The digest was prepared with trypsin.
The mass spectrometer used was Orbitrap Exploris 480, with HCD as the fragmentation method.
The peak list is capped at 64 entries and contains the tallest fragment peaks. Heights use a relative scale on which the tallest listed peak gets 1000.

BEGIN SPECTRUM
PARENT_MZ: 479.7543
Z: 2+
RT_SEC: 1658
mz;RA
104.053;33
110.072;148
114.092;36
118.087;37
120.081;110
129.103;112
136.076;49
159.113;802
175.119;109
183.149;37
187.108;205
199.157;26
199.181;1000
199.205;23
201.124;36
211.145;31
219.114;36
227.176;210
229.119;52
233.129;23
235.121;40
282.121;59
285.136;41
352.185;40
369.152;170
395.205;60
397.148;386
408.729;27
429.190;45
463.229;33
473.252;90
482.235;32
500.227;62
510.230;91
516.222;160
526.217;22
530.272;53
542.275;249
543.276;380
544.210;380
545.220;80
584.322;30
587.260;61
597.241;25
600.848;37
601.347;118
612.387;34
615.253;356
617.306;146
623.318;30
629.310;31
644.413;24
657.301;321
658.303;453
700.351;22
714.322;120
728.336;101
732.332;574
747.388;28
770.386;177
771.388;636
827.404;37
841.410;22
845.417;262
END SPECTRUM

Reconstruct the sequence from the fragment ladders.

The precursor m/z of 479.7543 at charge 2+ translates to a neutral mass of 957.494 Da.

y ladder (C-terminus first), start = water + proton (19.018):
y1 118.087: +99.069 = V
y? 473.252: +355.165 = a gap that this step does not resolve
y? 530.272: +57.020 = G
y? 617.306: +87.034 = S
y? 732.332: +115.026 = D
y? 845.417: +113.085 = L/I
Gap between the last y ion and the whole peptide (MH+): 113.08 = L/I

b series, read from the N-terminus, starting from a proton (1.007):
b2 227.176: +226.169 = tentatively L/I + L/I
b? 623.318: +396.142 = a gap that this step does not resolve
b? 770.386: +147.068 = F
Last b ion to MH+ minus water: 170.10 = maybe A + V, or G + L/I; order not shown

b 623.318 plus y 473.252 differs from the neutral mass plus two protons by 137.06 = H
b 770.386 plus y 118.087 differs from the neutral mass plus two protons by 71.04 = A

Peptide match LLDSGHFAV; calc. mass 957.492 Da. The ladders do not distinguish L from I.

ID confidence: 99%
Peak annotations:
- 110.072: immonium H
- 118.087: y1
- 120.081: immonium F
- 199.181: a2
- 227.176: b2
- 282.121: internal-SGH
- 397.148: internal-DSGH
- 429.190: internal-SGHF
- 473.252: y4
- 530.272: y5
- 617.306: y6
- 623.318: b6
- 714.322: y7-H2O
- 732.332: y7
- 770.386: b7
- 827.404: y8-H2O
- 845.417: y8